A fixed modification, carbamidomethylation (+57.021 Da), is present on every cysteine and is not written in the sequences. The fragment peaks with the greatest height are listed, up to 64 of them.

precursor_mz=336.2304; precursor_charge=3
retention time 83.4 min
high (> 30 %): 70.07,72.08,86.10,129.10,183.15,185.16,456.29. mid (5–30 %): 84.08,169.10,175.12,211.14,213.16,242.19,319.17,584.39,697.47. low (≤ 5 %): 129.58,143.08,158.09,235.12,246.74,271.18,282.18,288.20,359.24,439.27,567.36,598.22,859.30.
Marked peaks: imm. P = 70.07; imm. V = 72.08; imm. K-NH3 = 84.08; imm. L/I = 86.10; y1-NH3 = 158.09; PA internal = 169.10; y1 = 175.12; LP-CO internal = 183.15; a2 = 185.16; LP internal = 211.14; b2 = 213.16; LK internal = 242.19; y2-NH3 = 271.18; PAL internal = 282.18; y2 = 288.20; y3 = 359.24; y4-NH3 = 439.27; y4 = 456.29; y5-NH3 = 567.36; y5 = 584.39; y6 = 697.47
Top hit: VLPLKPALR, probability 99%
Mods: none
Chemical formula: C48H87N13O10
Calculated monoisotopic mass: 1005.6699 Da
Bonds covered: 7 of 8
Residues whose order the peaks leave open: V1-L2

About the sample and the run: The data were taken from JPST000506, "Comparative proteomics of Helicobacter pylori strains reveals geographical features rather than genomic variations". The study profiles the whole proteomes of 7 Helicobacter pylori strains by LC-MS/MS. It searches the data against a non-redundant tryptic peptide database built from 52 sequenced H. pylori genomes, so that strains without a sequenced genome can also be analysed. Strains are clustered by proteome profile and compared with genome-based clustering, and phosphorylation sites are identified. Conditions of this sample: organism: Helicobacter pylori. The sample was digested using trypsin.